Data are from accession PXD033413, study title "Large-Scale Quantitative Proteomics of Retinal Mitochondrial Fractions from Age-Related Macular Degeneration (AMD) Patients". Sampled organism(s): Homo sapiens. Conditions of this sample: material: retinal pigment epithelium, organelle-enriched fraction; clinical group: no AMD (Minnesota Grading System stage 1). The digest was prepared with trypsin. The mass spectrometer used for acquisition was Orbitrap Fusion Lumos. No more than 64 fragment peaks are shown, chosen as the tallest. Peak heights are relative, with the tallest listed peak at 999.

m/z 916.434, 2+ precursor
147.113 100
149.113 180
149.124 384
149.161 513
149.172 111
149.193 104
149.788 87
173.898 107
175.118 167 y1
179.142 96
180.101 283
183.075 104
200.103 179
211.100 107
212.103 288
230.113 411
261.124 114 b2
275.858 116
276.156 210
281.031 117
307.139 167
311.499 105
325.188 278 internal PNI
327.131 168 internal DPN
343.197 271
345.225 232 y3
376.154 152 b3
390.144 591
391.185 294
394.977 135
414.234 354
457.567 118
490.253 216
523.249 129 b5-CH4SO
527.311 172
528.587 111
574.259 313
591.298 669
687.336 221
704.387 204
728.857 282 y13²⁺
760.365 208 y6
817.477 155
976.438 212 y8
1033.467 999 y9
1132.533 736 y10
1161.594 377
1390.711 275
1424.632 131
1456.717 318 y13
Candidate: IM[+15.9949]DPNIVGSEHYDVAR (prob. 99%)
Modified residues: oxidation on M2
Chemical formula: C78H122N22O27S
Calculated mass: 1830.8570 Da
Bond coverage: 8 of 15
From protein: ATP synthase F(1) complex subunit beta, mitochondrial (ATP5F1B, P06576)
Residues: 407-422
Order not fixed by the main ion series: I1-M2, P4-I6, S9-E10, H11-D13, V14-A15